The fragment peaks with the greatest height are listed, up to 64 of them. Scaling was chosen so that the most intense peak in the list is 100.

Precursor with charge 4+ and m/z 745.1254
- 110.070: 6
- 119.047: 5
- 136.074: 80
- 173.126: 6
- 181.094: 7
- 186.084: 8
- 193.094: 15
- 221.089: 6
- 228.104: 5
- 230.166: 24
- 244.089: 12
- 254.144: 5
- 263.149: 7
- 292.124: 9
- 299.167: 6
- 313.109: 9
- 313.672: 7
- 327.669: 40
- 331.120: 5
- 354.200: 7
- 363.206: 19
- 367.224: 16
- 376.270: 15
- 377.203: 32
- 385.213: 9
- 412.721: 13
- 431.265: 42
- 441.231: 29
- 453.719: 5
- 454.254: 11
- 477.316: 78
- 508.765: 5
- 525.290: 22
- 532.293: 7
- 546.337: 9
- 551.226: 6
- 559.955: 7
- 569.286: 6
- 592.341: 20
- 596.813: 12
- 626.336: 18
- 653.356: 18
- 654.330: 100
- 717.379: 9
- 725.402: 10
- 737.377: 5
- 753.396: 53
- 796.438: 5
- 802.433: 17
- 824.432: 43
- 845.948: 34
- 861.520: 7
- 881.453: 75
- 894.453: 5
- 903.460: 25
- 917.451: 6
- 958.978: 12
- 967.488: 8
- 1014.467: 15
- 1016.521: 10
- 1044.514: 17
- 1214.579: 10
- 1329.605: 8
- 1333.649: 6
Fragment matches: 376.27: y1 +K(+229.16); 477.32: y2 +T; 592.34: y3 +N(+0.98); 861.52: y5 +LR; 431.27: y5(2+); 532.29: y7(2+) +SD; 596.81: y8(2+) +E; 653.36: y9(2+) +L; 717.38: y10(2+) +Q; 802.43: y12(2+) +IG; 845.95: y13(2+) +S; 903.46: y14(2+) +D; 967.49: y15(2+) +Q; 367.22: b1 +(+229.16)-H; 454.25: b2 +S; 525.29: b3 +A; 263.15: b3(2+); 654.33: b4 +E; 327.67: b4(2+); 753.40: b5 +V; 377.20: b5(2+); 824.43: b6 +A; 412.72: b6(2+); 881.45: b7 +G; 441.23: b7(2+); 1044.51: b8 +Y; 737.38: y11-17(2+); 894.45: y14-18(2+); 958.98: y15-17(2+); 254.14: b3-18(2+); 626.34: a4; 725.40: a5; 796.44: a6; 1016.52: a8; 186.08: int(GQ); 193.09: int(GY-28); 221.09: int(GY); 244.09: int(QD); 292.12: int(YQ); 299.17: int(IGQ); 313.11: int(QDS-18); 331.12: int(QDS); 385.21: int(DLR); 110.07: imm(H); 136.07: imm(Y); 230.17: tag ion
Possible identities:
1. (+229.16)-HSAEVAGYQDSIGQLESDLRN(+0.98)TK(+229.16)	99%
Molecular formula: C121[13C]8H207N33[15N]2O45
Calculated mass: 2976.5194 Da
Backbone bonds with an ion: 19 of 22
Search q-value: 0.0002
Organism: Mus musculus
Order not fixed by the main ion series: I12-G13, S17-D18, L19-R20

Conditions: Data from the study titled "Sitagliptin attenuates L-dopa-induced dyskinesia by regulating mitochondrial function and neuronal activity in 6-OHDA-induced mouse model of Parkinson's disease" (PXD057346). Organism: Mus musculus. Proteins were proteolysed with trypsin. The instrument was Orbitrap Exploris 240, and the fragmentation method was HCD.